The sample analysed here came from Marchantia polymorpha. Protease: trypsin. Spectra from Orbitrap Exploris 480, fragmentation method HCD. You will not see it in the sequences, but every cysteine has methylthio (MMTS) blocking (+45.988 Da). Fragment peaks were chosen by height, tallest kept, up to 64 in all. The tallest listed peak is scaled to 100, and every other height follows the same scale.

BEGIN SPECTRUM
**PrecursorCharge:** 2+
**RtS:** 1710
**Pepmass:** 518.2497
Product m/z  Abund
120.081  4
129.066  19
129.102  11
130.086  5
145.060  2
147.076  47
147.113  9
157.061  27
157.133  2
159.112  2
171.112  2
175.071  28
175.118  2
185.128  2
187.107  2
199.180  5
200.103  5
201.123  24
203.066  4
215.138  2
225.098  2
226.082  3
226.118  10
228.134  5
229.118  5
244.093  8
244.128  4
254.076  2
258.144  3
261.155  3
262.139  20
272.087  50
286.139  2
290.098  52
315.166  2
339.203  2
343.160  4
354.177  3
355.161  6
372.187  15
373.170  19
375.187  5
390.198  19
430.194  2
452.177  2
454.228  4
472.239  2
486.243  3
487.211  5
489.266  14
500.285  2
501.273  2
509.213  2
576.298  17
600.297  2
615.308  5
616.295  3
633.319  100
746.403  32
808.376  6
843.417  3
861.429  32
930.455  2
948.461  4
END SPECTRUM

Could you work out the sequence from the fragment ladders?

A precursor at m/z 518.2497 with charge 2+ means a neutral mass of 1034.485 Da.

From the C-terminus, the y series, with water plus one proton (19.018) as its origin:
y1 147.113: +128.095 = K
y2 262.139: +115.026 = D
y3 390.198: +128.059 = Q
y4 489.266: +99.068 = V
y5 576.298: +87.032 = S
y6 633.319: +57.021 = G
y7 746.403: +113.084 = L/I
y8 861.429: +115.026 = D
y9 948.461: +87.032 = S
Delta mass, final y ion to intact peptide (MH+): 87.03 = S

Starting from a proton (1.007), the b series reads from the N-terminus:
b2 175.071: +174.064 = tentatively S + S
b3 290.098: +115.027 = D

Record: peptide SSDLGSVQDK, matched; mass 1034.488 Da, calculated. Telling L from I takes more than these masses.

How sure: secure, 99%
Annotated peaks:
633.319 → y6
290.098 → b3
272.087 → b3-18
147.076 → a2
746.403 → y7
861.429 → y8
175.071 → b2
157.061 → b2-18
201.123 → internal-DL-28
262.139 → y2
390.198 → y3
373.170 → y3-17
576.298 → y5
372.187 → y3-18
489.266 → y4
129.102 → y1-18
147.113 → y1
244.093 → internal-QD
229.118 → internal-DL
130.086 → y1-17
228.134 → internal-VQ
615.308 → y6-18
203.066 → internal-SD
343.160 → internal-VQD
948.461 → y9
244.128 → y2-18
258.144 → internal-LGS
843.417 → y8-18
616.295 → y6-17
159.112 → internal-SV-28
472.239 → y4-17
187.107 → internal-SV
286.139 → internal-DLG
930.455 → y9-18
171.112 → internal-LG
430.194 → internal-SVQD
145.060 → internal-GS
315.166 → internal-SVQ